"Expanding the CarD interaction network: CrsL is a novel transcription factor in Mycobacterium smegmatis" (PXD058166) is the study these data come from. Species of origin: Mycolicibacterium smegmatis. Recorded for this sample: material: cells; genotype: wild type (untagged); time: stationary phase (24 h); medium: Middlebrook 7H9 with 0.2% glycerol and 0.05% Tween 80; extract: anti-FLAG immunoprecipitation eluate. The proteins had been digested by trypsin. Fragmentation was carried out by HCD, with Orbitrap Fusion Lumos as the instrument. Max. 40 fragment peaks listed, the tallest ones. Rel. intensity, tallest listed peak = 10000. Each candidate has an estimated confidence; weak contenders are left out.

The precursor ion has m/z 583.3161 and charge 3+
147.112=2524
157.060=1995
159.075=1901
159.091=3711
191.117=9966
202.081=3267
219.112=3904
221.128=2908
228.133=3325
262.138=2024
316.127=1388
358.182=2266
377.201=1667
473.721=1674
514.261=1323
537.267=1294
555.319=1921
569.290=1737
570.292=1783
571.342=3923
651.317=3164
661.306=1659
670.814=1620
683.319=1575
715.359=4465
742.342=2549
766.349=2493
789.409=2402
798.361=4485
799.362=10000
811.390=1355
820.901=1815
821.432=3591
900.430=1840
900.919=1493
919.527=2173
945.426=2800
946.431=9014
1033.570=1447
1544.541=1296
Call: GLLDRVPPANPDEVQK (90%)
Modified residues: none
Elemental formula: C76H126N22O25
Monoisotopic mass: 1746.9264 Da
Error: +0.0 ppm
Backbone bonds with an ion: 6 of 15
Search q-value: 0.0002
Protein: Bbc-1 (MSMEI_1315, I7FFZ0)
Species: Mycolicibacterium smegmatis
Precursor neutral mass: 1746.926 Da
Order not fixed by the main ion series: G1-L2, L3-R5, V6-P8, P11-Q15
Peak assignments: 715.359 y6, 147.112 y1, 789.409 y14^2+, 358.182 y6^2+, 919.527 b9, 555.319 b5, 900.430 y8, 1033.570 b10, 811.390 y7-18